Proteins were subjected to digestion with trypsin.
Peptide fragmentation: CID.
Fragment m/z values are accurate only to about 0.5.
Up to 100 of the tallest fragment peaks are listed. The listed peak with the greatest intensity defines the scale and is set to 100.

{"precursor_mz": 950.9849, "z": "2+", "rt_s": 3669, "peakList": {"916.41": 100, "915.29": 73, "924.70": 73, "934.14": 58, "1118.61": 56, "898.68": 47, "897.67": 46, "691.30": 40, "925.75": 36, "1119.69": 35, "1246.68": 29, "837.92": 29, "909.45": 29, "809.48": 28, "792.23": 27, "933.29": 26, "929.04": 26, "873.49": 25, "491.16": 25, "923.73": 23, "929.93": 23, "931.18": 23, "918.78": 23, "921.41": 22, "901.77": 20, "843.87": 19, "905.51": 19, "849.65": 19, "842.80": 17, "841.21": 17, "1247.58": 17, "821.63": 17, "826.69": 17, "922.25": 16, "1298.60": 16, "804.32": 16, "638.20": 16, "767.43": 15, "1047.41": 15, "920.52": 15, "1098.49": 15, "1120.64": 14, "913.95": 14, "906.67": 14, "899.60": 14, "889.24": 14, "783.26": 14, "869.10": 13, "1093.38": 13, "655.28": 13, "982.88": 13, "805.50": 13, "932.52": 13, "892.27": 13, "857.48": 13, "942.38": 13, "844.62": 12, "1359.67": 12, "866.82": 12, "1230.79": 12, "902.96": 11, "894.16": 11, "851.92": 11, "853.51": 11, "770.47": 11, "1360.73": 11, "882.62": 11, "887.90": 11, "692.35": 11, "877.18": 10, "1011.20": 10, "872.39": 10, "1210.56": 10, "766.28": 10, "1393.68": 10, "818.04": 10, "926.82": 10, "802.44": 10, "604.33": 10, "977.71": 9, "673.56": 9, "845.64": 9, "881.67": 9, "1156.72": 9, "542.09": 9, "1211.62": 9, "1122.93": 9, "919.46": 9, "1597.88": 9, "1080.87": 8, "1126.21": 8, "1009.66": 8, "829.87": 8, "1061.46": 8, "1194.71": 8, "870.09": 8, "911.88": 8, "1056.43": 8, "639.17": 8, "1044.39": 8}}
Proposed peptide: (cam)-GLQDALQGQELSLGEASK - low; alternatively GLQD(cam)ALQGQELSLGEASK - very low
Observed mass: 1899.955 Da
Peak identities, taking the likeliest candidate: {"491.16": "y5", "542.09": "b5", "604.33": "y6", "638.20": "b6-NH3", "639.17": "b6-NH3 M+1", "655.28": "b6", "691.30": "y7", "692.35": "y7 M+1", "766.28": "b7-NH3", "783.26": "b7", "804.32": "y8", "916.41": "y9-NH3", "933.29": "y9", "1044.39": "y10-NH3", "1061.46": "y10", "1118.61": "y11", "1119.69": "y11 M+1", "1210.56": "b11", "1211.62": "b11 M+1", "1246.68": "y12", "1247.58": "y12 M+1", "1359.67": "y13", "1360.73": "y13 M+1", "1393.68": "b13-NH3"}